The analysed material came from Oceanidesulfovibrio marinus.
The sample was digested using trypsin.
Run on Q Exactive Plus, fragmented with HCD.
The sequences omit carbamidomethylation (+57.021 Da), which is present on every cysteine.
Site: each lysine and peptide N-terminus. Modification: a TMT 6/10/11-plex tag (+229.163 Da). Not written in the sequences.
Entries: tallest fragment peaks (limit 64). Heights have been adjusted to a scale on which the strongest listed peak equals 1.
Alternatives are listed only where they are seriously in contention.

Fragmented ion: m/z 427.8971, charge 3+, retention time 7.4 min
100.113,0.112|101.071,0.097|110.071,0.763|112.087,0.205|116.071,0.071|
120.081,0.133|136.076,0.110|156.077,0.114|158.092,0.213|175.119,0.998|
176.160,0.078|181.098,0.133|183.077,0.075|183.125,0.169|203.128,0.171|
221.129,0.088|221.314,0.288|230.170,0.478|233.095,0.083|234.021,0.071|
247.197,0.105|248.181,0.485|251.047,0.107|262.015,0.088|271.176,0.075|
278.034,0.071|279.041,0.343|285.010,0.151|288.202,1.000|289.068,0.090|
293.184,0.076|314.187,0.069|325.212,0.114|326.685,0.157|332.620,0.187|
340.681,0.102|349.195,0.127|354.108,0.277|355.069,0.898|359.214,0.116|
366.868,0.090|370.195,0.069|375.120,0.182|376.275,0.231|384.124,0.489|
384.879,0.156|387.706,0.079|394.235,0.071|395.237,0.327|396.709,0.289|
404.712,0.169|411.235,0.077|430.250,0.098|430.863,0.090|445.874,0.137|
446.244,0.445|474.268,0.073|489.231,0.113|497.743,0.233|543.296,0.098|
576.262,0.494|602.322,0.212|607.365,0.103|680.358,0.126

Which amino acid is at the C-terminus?
R, arginine.

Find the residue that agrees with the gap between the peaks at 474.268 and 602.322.
The match is glutamine (Q): gap 128.054, residue mass 128.059.

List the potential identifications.
ESPHQADIR
Chance of being right: 99%

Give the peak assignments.
y2 288.202, y1 175.119, immonium H 110.071, cleaved tag 230.170, b2 446.244, b7++ 497.743, y1-NH3 158.092, y5 602.322, immonium R-NH3 112.087, b5++ 404.712, b4 680.358, b1 359.214, b7-NH3++ 489.231, b4++ 340.681, b3 543.296, immonium Q 101.071, y2-NH3 271.176, y4 474.268, y6++ 370.195

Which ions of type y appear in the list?
y1, y2, y4, y5 and y6.